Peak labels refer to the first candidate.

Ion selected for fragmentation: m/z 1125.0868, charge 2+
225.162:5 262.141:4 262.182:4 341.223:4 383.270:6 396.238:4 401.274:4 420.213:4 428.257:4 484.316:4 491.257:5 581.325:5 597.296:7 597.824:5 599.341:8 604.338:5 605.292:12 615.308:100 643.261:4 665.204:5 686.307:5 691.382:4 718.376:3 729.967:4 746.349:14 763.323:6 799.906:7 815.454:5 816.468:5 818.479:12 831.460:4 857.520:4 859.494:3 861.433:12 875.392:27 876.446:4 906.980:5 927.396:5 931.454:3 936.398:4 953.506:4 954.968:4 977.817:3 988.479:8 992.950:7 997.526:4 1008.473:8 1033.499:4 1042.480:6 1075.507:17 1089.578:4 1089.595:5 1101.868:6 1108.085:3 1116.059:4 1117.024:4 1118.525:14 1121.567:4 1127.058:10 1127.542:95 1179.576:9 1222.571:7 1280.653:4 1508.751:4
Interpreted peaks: y4 = 420.213, y5 = 491.257, y6 = 604.338, y8 = 818.479, y11 = 1089.595, b5 = 605.292, b6 = 718.376, b7 = 831.460, p-H2O^2 = 1116.059
Top hit: EIYAQLIDDVN(deam)GVTLLAASSR
Conf.: doubtful
Other possibilities: EIYAQIIDDVN(deam)GVTILAASSR [doubtful]; EIYAQLIDDVN(deam)GVTILAASSR [doubtful]

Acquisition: Taxon: Flavobacterium sp. F52. Recorded for this sample: strain: DSM2064 (UW101); material: whole cells; medium: minimal A medium with xyloglucan. Peptides were produced with trypsin as the protease. Acquired on Orbitrap Fusion.